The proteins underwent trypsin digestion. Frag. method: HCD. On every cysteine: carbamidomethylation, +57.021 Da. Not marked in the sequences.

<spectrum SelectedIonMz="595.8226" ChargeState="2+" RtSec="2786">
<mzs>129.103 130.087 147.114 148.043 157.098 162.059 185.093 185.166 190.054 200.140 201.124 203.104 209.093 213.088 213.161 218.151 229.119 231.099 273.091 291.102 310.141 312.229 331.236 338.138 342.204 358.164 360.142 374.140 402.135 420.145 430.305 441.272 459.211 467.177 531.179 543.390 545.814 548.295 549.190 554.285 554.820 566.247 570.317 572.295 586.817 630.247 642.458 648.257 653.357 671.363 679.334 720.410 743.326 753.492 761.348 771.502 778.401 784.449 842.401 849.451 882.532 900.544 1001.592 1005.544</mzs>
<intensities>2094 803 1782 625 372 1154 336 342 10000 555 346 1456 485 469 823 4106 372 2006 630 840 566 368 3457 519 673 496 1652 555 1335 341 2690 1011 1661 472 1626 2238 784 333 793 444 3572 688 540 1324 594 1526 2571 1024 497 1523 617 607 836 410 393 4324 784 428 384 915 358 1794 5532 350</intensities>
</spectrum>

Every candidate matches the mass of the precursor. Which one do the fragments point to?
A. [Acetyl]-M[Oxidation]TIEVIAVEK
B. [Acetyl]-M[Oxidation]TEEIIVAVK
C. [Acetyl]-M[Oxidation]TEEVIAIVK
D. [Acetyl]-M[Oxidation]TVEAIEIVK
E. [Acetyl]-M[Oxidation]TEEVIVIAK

Option: E; peptide: [Acetyl]-M[Oxidation]TEEVIVIAK. Compare the matched b and y ions: 5 for A, 9 for B, 13 for C, 5 for D and 15 for E.

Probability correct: 99%
Peak identities:
y1-H2O 129.103
y1-NH3 130.087
y1 147.114
a1 162.059
int VI-CO 185.166
b1 190.054
y2-H2O 200.140
y2-NH3 201.124
int TE-CO 203.104
int TE-H2O 213.088
int VI 213.161
y2 218.151
int EV 229.119
int TE 231.099
b2-H2O 273.091
b2 291.102
int VIV 312.229
y3 331.236
int EVI 342.204
int EEV 358.164
int TEE 360.142
b3-H2O 402.135
b3 420.145
y4 430.305
int EVIV 441.272
int TEEV 459.211
b4-H2O 531.179
y5 543.390
b4 549.190
p-H2O 2+ 586.817
b5-H2O 630.247
y6 642.458
b5 648.257
b6-H2O 743.326
y7-H2O 753.492
b6 761.348
y7 771.502
b7-H2O 842.401
y8-H2O 882.532
y8 900.544
y9 1001.592